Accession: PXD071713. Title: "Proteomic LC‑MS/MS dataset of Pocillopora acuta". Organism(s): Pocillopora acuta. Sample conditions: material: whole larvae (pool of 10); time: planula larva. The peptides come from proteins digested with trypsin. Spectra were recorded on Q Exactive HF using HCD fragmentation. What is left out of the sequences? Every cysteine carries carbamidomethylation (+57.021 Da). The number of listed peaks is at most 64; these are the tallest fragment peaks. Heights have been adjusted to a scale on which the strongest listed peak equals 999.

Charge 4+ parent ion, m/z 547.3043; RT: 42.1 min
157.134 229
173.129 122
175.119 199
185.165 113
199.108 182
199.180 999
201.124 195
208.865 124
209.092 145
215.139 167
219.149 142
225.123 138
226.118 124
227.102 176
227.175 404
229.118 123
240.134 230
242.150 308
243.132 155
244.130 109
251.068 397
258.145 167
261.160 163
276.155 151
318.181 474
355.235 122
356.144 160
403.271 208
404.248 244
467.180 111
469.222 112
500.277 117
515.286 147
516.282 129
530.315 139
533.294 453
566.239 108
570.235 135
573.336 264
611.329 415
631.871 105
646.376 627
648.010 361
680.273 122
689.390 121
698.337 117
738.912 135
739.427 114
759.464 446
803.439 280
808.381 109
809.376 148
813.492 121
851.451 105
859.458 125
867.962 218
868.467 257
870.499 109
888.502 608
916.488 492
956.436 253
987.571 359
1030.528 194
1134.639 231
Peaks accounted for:
276.16	y(2) +EK
404.25	y(3) +K
533.29	y(4) +E
646.38	y(5) +I
759.46	y(6) +I
888.50	y(7) +E
987.57	y(8) +V
1134.64	y(9) +F
631.87	y(10)++ +K
689.39	y(11)++ +D
738.91	y(12)++ +V
803.44	y(13)++ +E
867.96	y(14)++ +E
916.49	y(15)++ +P
611.33	y(15)+++
227.18	b(2) +IL
355.24	b(3) +Q
258.15	y(2)-H2O
515.29	y(4)-H2O
870.50	y(7)-H2O
199.18	a(2)
199.11	internal PE-CO
201.12	internal EV-CO
209.09	internal PE-H2O
215.14	internal EI-CO
225.12	internal EI-H2O
226.12	internal QP
227.10	internal PE
229.12	internal EV
242.15	internal LQ
243.13	internal EI
244.13	internal DK
356.14	internal PEE
698.34	internal PEEVDK
868.47	y(14)++ isotope
Suggested sequence: ILQPEEVDKFVEIIEKEK
Estimated confidence: 99%
Chemical formula: C100H164N22O32
Precursor mass error: -0.0 ppm
Matched intensity: 64%
Cleavages seen: 15 of 17
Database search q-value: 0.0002
Protein: Proteasome subunit alpha type (pdam_00017380, A0A3M6UKC8)
Residues: 222-239
Observed mass: 2185.188 Da
Stretches of unproven order: E17-K18